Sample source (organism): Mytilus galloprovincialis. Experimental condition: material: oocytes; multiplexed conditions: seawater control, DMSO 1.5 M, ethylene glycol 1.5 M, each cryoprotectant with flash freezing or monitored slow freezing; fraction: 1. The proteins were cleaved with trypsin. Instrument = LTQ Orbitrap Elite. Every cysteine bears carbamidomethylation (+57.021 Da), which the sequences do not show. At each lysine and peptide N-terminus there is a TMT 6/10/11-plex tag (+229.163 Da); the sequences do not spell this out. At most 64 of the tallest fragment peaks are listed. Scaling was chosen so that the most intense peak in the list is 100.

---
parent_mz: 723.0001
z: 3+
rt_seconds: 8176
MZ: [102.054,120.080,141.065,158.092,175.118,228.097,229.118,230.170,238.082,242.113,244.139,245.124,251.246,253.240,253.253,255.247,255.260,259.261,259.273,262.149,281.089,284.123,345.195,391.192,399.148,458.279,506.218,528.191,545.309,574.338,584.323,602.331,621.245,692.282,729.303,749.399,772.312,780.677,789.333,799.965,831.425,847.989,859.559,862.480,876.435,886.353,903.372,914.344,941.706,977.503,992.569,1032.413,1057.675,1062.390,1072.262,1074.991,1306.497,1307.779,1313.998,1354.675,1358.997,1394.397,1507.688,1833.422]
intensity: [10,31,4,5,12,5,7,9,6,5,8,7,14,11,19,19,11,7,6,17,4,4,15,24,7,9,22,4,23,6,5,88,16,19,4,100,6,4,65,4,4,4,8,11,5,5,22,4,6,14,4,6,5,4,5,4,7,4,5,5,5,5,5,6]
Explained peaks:
y1: 175.118
y7: 862.480
y8: 977.503
b1: 345.195
b2: 458.279
b3: 545.309
b4: 602.331
y1-NH3: 158.092
b4-H2O: 584.323
a4: 574.338
Imm-E: 102.054
cleaved tag: 230.170
Call: DISGEGGDDDDNYVLTPR (90%)
Formula: C87[13C]4H140N23[15N]O37; Calculated monoisotopic mass: 2165.9916 Da; From protein: MADS-box transcription enhancer factor 2A (MGAL_10B044649, A0A8B6FEN9); Measured neutral mass: 2165.978 Da